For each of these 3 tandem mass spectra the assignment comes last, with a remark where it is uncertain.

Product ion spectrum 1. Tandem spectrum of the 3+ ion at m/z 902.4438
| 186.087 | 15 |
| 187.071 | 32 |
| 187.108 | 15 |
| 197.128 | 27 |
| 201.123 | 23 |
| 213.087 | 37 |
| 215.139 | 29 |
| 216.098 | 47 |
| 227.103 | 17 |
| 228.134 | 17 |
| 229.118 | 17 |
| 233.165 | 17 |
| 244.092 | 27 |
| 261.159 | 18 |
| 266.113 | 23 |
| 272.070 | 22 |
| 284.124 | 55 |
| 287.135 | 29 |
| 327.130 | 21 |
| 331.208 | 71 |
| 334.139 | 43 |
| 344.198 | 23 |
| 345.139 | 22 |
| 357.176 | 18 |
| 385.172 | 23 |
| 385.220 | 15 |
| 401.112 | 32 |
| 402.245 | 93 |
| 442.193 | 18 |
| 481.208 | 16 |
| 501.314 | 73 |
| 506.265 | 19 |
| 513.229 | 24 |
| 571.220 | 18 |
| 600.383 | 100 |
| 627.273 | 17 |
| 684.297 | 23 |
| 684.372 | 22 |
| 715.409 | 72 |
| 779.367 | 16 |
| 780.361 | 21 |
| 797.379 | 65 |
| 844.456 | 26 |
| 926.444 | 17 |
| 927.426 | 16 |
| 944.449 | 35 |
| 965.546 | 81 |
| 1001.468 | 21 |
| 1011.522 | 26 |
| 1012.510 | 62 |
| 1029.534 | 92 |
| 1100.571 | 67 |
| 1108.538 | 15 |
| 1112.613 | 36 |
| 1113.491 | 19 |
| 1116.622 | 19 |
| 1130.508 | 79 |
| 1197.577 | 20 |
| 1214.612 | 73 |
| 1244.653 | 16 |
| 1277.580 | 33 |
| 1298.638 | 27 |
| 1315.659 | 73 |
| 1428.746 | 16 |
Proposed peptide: DPATGANGLFGEFLTNAQGEDVVAGVR
ID confidence: likely, 75%
Not ruled out: something unlisted - unlikely, 25%
Assigned peaks:
| m/z | ion |
|---|---|
| 186.087 | int AN |
| 187.071 | int GE |
| 197.128 | int LT-18 |
| 213.087 | b2 |
| 215.139 | int LT |
| 216.098 | int TN |
| 228.134 | int VAG |
| 233.165 | int LF-28 |
| 261.159 | int LF |
| 266.113 | b3-18 |
| 284.124 | b3 |
| 287.135 | int TNA |
| 331.208 | y3 |
| 334.139 | int FGE |
| 357.176 | a4 |
| 385.172 | b4 |
| 385.220 | y4-17 |
| 402.245 | y4 |
| 442.193 | b5 |
| 481.208 | int FGEF |
| 501.314 | y5 |
| 506.265 | y10-18^2 |
| 513.229 | b6 |
| 600.383 | y6 |
| 627.273 | b7 |
| 684.297 | b8 |
| 715.409 | y7 |
| 779.367 | b9-18 |
| 797.379 | b9 |
| 844.456 | y8 |
| 926.444 | b10-18 |
| 927.426 | b10-17 |
| 944.449 | b10 |
| 1001.468 | b11 |
| 1011.522 | y19^2 |
| 1012.510 | y10-17 |
| 1029.534 | y10 |
| 1100.571 | y11 |
| 1113.491 | b12-17 |
| 1130.508 | b12 |
| 1197.577 | y12-17 |
| 1214.612 | y12 |
| 1277.580 | b13 |
| 1298.638 | y13-17 |
| 1315.659 | y13 |
| 1428.746 | y14 |

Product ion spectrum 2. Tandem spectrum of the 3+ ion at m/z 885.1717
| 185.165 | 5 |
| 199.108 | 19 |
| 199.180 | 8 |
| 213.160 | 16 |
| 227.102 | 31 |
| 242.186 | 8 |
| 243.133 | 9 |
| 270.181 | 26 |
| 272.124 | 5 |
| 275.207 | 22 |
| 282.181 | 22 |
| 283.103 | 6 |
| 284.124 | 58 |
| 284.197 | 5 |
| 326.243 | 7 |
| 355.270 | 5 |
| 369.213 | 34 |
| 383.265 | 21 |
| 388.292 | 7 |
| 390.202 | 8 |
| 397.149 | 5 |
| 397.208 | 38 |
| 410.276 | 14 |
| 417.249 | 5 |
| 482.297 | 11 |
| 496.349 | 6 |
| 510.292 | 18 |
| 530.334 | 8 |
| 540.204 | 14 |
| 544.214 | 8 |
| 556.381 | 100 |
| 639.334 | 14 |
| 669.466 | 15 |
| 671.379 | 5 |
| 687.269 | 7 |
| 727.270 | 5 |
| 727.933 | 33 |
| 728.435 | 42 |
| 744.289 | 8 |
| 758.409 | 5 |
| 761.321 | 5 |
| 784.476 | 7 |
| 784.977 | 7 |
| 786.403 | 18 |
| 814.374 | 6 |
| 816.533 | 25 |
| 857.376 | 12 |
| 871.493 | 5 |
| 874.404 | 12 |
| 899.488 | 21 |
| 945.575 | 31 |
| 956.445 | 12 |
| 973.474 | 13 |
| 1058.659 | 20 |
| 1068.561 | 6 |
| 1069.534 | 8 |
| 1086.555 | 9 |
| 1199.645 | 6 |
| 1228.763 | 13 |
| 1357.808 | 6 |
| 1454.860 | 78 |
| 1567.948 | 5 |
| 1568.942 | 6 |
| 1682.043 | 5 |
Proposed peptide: AAEGNNFGLVLIPEGLIEFIPAIKK
ID confidence: likely, 75%
Not ruled out: something unlisted - unlikely, 25%
Assigned peaks:
| m/z | ion |
|---|---|
| 185.165 | int LV-28 |
| 199.108 | int PE-28 |
| 213.160 | int LV |
| 227.102 | int PE |
| 242.186 | int IK |
| 243.133 | int IE |
| 270.181 | y5-17^2 |
| 272.124 | b3 |
| 275.207 | y2 |
| 282.181 | int IPA |
| 284.124 | int PEG |
| 284.197 | int GLI |
| 326.243 | int LVL |
| 383.265 | int GLVL |
| 388.292 | y3 |
| 390.202 | int IEF |
| 397.208 | int IPEG |
| 410.276 | int PAIK |
| 417.249 | int FGLV |
| 510.292 | int PEGLI |
| 540.204 | b6-17 |
| 556.381 | y5 |
| 639.334 | int PEGLIE |
| 669.466 | y6 |
| 687.269 | b7-17 |
| 727.933 | y13^2 |
| 728.435 | y13^2 M+1 |
| 744.289 | b8-17 |
| 761.321 | b8 |
| 784.476 | y14^2 |
| 784.977 | y14^2 M+1 |
| 816.533 | y7 |
| 857.376 | b9-17 |
| 874.404 | b9 |
| 945.575 | y8 |
| 956.445 | b10-17 |
| 973.474 | b10 |
| 1058.659 | y9 |
| 1069.534 | b11-17 |
| 1086.555 | b11 |
| 1199.645 | b12 |
| 1228.763 | y11 |
| 1357.808 | y12 |
| 1454.860 | y13 |
| 1567.948 | y14 |
| 1568.942 | y14 M+1 |

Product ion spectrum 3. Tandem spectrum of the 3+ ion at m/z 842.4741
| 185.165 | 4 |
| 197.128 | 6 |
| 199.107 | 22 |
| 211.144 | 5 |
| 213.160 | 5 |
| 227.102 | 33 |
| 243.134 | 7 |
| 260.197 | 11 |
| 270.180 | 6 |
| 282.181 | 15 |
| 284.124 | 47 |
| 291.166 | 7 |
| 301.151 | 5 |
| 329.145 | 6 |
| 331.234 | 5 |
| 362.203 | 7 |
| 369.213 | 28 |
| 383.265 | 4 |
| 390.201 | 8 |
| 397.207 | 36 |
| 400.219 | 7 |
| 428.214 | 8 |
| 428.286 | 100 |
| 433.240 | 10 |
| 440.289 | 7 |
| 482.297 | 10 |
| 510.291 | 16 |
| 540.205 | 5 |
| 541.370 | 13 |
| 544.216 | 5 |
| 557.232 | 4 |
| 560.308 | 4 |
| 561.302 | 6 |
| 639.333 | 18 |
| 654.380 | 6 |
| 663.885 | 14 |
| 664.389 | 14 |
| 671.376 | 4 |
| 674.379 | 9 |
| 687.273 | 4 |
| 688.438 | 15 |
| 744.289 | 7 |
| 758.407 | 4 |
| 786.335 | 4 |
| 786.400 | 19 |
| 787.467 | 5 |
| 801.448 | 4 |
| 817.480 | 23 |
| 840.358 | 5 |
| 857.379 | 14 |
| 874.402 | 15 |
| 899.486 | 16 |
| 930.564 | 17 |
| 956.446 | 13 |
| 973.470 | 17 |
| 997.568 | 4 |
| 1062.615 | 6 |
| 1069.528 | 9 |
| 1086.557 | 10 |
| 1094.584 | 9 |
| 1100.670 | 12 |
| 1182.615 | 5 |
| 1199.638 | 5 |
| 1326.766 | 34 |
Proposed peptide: AAEGNNFGLVLIPEGLIEFIPAIK
ID confidence: likely, 75%
Not ruled out: something unlisted - unlikely, 25%
Assigned peaks:
| m/z | ion |
|---|---|
| 185.165 | int LV-28 |
| 199.107 | int PE-28 |
| 211.144 | int IP |
| 213.160 | int LV |
| 227.102 | int PE |
| 243.134 | int IE |
| 260.197 | y2 |
| 270.180 | int GLV |
| 282.181 | int IPA |
| 284.124 | int PEG |
| 301.151 | a4 |
| 329.145 | b4 |
| 331.234 | y3 |
| 383.265 | int GLVL |
| 390.201 | int IEF |
| 397.207 | int IPEG |
| 428.286 | y4 |
| 510.291 | int PEGLI |
| 540.205 | b6-17 |
| 541.370 | y5 |
| 557.232 | b6 |
| 639.333 | int PEGLIE |
| 663.885 | y12^2 |
| 664.389 | y12^2 M+1 |
| 687.273 | b7-17 |
| 688.438 | y6 |
| 744.289 | b8-17 |
| 817.480 | y7 |
| 857.379 | b9-17 |
| 874.402 | b9 |
| 930.564 | y8 |
| 956.446 | b10-17 |
| 973.470 | b10 |
| 1069.528 | b11-17 |
| 1086.557 | b11 |
| 1100.670 | y10 |
| 1182.615 | b12-17 |
| 1199.638 | b12 |
| 1326.766 | y12 |

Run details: Cleavage enzyme: trypsin. For these measurements the instrument was Q Exactive and fragmentation was done by HCD.